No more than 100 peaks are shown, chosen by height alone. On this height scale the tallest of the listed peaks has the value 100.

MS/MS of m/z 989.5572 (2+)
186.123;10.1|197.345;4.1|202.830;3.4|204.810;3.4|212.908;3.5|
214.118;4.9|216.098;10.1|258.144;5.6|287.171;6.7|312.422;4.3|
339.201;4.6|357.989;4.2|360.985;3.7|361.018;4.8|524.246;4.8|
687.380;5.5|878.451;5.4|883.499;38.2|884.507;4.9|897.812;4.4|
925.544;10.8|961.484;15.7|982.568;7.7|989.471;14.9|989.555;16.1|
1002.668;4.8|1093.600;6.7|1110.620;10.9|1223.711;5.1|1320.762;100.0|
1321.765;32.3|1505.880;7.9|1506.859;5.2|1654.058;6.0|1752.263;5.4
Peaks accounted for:
- 687.380: y7
- 883.499: y9
- 982.568: y10
- 1110.620: y11
- 1223.711: y12
- 1320.762: y13
- 1505.880: y15
- 258.144: b3
- 1093.600: y11-NH3
- 989.555: precursor²⁺
- 186.123: internal GK
- 214.118: internal VN
- 216.098: internal NT
- 287.171: internal TGK
- 339.201: internal PIQ
- 884.507: y9 M+1
- 1321.765: y13 M+1
Call: SAVNTGKPIQVPVGGEVLGR, probable
Modified residues: none
Formula: C86H148N26O27
Intensity explained: 72%
Protein's organism: Chlorobaculum tepidum
Specificity: one end was not made by the enzyme
Residues the ladder does not order: S1-V3, N4-T5, G6-K7, P12-V13, G14-R20

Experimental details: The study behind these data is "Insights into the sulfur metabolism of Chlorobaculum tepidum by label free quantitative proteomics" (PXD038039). This sample is of Chlorobaculum tepidum TLS origin. The sample: material: whole cell lysate; time: 40 hours post incubation. The proteins underwent trypsin digestion. MS/MS fragmentation: HCD.